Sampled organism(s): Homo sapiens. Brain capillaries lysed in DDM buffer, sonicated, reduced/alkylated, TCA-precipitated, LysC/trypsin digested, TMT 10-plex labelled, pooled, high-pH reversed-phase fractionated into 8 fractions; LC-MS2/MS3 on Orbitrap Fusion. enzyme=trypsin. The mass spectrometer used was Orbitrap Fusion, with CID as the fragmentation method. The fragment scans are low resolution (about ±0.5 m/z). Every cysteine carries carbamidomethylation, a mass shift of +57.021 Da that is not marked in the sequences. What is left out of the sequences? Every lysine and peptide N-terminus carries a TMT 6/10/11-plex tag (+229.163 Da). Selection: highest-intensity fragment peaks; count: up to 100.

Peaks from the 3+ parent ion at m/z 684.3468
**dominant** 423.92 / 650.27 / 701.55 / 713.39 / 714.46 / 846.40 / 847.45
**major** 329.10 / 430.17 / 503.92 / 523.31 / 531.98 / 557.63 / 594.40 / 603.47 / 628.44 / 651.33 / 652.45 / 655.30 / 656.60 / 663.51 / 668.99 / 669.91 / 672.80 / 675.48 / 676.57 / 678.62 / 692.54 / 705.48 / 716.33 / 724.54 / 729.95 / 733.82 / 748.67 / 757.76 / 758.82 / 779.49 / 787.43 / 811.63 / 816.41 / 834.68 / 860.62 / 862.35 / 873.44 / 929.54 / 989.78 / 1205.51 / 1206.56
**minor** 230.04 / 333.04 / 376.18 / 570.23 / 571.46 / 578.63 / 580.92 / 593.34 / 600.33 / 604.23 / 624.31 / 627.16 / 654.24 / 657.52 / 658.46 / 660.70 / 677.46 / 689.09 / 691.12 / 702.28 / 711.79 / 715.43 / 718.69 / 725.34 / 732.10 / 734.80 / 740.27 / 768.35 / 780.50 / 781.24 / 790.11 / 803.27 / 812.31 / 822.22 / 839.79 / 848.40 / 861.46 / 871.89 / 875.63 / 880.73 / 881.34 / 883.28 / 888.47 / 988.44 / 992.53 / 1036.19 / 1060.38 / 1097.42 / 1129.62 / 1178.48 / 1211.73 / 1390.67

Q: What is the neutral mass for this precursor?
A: (m/z − 1.00728) × 3 = 2050.019 Da.

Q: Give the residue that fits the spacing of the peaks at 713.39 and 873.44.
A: The gap comes to 160.05. The residue that fits is cysteine (C) with carbamidomethylation, residue mass 160.03.

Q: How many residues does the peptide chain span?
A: 17 residues in total.

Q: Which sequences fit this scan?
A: SLGLICDGCPVGYTGPR (prob. 0.99)

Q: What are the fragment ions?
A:
  329.10 y3
  423.92 y8^2
  430.17 y4
  503.92 y9^2
  523.31 b8^2 or y10-H2O^2
  531.98 y10^2
  593.34 y5
  594.40 b9-H2O^2
  600.33 b4
  603.47 b9^2
  650.27 y6
  651.33 y6 isotope
  669.91 y12^2
  678.62 prec-H2O^3
  701.55 b11^2
  713.39 b5
  729.95 b12^2
  811.63 b13^2 or y15^2
  846.40 y8
  862.35 b14^2
  873.44 b6
  988.44 b7
  1178.48 y11
  1205.51 b9
  1206.56 b9 isotope

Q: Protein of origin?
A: Laminin subunit alpha-2 (LAMA2, P24043), residues 827 to 843.